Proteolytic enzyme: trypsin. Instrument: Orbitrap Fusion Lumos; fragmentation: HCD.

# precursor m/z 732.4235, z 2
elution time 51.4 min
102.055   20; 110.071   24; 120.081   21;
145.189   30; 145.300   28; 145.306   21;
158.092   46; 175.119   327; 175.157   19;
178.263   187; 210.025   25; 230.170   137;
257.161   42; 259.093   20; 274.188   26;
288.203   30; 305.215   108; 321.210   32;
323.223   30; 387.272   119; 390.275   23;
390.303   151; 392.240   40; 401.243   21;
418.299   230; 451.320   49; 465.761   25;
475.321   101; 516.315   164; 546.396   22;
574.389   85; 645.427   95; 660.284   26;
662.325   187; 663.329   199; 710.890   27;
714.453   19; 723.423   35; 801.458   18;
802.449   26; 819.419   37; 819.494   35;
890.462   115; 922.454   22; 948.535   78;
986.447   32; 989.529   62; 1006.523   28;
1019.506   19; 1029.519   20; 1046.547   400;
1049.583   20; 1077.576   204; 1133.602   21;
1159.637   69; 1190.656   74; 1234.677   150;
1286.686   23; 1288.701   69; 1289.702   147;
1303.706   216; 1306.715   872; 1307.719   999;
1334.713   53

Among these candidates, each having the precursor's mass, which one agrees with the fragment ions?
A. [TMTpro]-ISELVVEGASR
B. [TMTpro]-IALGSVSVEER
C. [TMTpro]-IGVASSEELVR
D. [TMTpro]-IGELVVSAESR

C. Matched b and y ions stand at 4 for A, 4 for B, 16 for C and 6 for D.

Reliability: 99%
Identified fragments: 1046.547 is y10, 175.119 is y1, 418.299 is b1, 1077.576 is b8, 516.315 is y4, 390.303 is a1, 387.272 is y3, 890.462 is y8, 305.215 is cleaved tag, 475.321 is b2, 645.427 is b4, 574.389 is b3, 948.535 is b7, 1190.656 is b9, 989.529 is y9, 158.092 is y1-NH3, 257.161 is y2-NH3, 819.419 is y7, 819.494 is b6, 723.423 is parent-H2O^2, 274.188 is y2, 546.396 is a3, 1029.519 is y10-NH3, 1049.583 is a8, 102.055 is imm(E), 714.453 is b5-H2O